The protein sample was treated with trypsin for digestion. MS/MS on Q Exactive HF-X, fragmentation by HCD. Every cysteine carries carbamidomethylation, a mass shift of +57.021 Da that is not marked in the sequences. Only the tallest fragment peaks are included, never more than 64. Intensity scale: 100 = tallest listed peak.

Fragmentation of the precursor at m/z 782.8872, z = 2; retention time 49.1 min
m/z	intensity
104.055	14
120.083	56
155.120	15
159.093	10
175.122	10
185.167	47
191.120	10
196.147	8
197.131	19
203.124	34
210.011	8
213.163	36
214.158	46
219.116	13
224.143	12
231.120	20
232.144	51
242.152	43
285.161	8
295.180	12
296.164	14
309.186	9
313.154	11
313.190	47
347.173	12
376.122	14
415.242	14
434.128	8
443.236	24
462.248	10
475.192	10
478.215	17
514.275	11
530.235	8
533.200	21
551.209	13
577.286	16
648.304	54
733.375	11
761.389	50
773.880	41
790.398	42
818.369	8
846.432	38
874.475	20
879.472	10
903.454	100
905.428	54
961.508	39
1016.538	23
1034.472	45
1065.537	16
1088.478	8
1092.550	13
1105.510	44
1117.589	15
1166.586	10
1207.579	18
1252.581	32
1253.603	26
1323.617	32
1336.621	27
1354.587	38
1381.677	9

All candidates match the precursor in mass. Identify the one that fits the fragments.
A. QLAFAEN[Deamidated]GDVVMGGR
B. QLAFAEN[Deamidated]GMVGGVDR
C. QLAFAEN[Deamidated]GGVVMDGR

C - QLAFAEN[Deamidated]GGVVMDGR.

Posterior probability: 0.99
Identified fragments:
- 175.122: y1+
- 232.144: y2+
- 347.173: y3+
- 478.215: y4+
- 577.286: y5+
- 733.375: y7+
- 790.398: y8+
- 905.428: y9+
- 1034.472: y10+
- 1105.510: y11+
- 1252.581: y12+
- 1323.617: y13+
- 242.152: b2+
- 313.190: b3+
- 1088.478: y11-NH3+
- 224.143: b2-H2O+
- 295.180: b3-H2O+
- 296.164: b3-NH3+
- 443.236: b4-NH3+
- 514.275: b5-NH3+
- 214.158: a2+
- 773.880: p-H2O++
- 191.120: int(AF-CO)
- 203.124: int(VM-CO)
- 219.116: int(AF)
- 231.120: int(VM)
- 104.055: imm. M
- 120.083: imm. F